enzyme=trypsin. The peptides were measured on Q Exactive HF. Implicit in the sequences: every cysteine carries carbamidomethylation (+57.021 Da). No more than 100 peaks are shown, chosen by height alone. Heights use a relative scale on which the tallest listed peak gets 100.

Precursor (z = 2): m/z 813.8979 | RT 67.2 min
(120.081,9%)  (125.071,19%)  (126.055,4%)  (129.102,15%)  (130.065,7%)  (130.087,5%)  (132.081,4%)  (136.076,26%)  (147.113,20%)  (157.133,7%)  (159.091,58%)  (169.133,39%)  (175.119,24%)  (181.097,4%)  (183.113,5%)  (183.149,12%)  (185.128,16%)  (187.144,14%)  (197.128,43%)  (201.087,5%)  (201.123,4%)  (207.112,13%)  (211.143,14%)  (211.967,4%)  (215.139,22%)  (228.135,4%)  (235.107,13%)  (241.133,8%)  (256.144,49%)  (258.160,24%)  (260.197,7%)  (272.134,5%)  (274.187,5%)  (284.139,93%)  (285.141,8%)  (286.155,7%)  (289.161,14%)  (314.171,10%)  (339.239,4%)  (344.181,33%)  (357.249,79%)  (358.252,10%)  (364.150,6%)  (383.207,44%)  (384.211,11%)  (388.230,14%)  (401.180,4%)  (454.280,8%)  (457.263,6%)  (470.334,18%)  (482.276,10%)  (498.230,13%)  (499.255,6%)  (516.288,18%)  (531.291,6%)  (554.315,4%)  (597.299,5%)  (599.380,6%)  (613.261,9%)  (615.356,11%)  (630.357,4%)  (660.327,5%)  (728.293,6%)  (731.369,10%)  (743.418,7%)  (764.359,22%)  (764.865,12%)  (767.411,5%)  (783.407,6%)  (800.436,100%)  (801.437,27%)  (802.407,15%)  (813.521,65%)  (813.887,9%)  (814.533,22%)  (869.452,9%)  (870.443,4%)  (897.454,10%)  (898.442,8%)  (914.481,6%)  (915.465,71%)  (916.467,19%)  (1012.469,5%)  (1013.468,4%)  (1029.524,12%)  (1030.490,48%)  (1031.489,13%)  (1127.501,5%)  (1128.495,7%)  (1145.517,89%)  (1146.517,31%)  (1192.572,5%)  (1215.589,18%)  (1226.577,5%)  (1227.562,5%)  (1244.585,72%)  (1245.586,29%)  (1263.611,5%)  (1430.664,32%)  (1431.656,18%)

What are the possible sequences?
{"VPWVDDN(deam)GQVQVNR": "99%"}

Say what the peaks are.
W immonium 159.091
a2 169.133
y1 175.119
b2 197.128
int(QV) 228.135
int(PW-CO) 256.144
int(WV-CO) 258.160
y2-NH3 272.134
int(PW) 284.139
int(PW) 13C 285.141
int(WV) 286.155
y2 289.161
b3 383.207
b3 13C 384.211
y3 388.230
int(WVD) 401.180
a4 454.280
b4 482.276
y4 516.288
b5 597.299
int(PWVDD) 613.261
y5 615.356
y6 743.418
y13 2+ 764.359
y13 2+ 13C 764.865
y7-NH3 783.407
y7 800.436
y7 13C 801.437
y8-NH3 898.442
y8 915.465
y8 13C 916.467
y9 1030.490
y9 13C 1031.489
y10-H2O 1127.501
y10-NH3 1128.495
y10 1145.517
y10 13C 1146.517
y11-H2O 1226.577
y11-NH3 1227.562
y11 1244.585
y11 13C 1245.586
y12 1430.664
y12 13C 1431.656

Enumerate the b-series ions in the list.
b2, b3, b4 and b5.

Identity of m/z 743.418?
m/z 743.418 is assigned as y6, that is, the last 6 residues (QVQVNR), charge 1+.